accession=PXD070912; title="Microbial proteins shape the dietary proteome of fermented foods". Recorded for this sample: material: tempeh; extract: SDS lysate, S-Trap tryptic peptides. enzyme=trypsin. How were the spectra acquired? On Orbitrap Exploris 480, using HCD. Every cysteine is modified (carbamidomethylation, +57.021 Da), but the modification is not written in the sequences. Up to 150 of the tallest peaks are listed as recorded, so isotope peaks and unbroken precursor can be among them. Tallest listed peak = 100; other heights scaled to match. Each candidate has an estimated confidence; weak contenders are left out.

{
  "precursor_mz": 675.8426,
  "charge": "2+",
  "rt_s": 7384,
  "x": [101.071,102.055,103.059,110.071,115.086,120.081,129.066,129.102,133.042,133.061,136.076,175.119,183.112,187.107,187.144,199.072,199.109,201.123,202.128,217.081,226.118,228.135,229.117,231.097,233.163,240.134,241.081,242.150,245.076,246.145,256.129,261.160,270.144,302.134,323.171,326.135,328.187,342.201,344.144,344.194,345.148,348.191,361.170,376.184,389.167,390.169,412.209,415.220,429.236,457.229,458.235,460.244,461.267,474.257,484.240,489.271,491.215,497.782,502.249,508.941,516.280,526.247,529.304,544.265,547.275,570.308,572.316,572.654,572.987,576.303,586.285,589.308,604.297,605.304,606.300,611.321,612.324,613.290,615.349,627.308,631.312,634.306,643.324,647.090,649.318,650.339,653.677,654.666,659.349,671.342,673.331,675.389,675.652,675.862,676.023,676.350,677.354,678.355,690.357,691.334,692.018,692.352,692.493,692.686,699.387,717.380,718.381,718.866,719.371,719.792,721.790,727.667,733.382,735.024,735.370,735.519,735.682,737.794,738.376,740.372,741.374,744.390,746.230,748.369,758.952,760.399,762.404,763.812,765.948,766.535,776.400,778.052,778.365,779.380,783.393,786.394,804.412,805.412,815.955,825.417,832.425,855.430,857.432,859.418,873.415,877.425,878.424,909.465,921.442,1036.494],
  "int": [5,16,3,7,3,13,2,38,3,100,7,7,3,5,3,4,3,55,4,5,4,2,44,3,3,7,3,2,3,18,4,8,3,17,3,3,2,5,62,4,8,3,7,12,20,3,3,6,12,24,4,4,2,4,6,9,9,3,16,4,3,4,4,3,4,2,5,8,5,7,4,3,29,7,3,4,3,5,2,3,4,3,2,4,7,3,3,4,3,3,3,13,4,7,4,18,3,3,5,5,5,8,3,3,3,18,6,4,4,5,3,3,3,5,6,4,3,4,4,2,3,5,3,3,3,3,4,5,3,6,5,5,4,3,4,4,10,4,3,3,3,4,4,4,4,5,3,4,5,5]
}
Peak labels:
- 133.061: y1+
- 344.144: b3+
- 201.123: a2+
- 229.117: b2+
- 604.297: b5+
- 457.229: b4+
- 389.167: int. SSVD
- 717.380: b6+
- 246.145: y2+
- 302.134: int. SVD
- 120.081: imm F
- 429.236: a4+
- 376.184: int. DIF
- 804.412: b7+
- 489.271: int. LDIF
- 345.148: b3+ M+1
- 261.160: int. IF
- 361.170: y3+
- 605.304: b5+ M+1
- 576.303: a5+
- 718.381: b6+ M+1
- 415.220: int. SVDI
- 877.425: y8-NH3+
- 187.107: int. SV
- 342.201: int. LDI
- 460.244: y4+
- 458.235: b4+ M+1
- 786.394: b7-H2O+
- 586.285: b5-H2O+
- 805.412: b7+ M+1
- 547.275: y5+
- 202.128: a2+ M+1
- 233.163: int. IF-CO
- 326.135: b3-H2O+
- 634.306: y6+
- 878.424: y8-NH3+ M+1
- 348.191: int. FLS
- 390.169: int. SSVD M+1
- 328.187: int. VDI
- 228.135: y2-H2O+
ID: DLDIFLSSVDIN, confident
Modified residues: none; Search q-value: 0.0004; Precursor neutral mass: 1349.671 Da; Order not shown by the fragments: D1-L2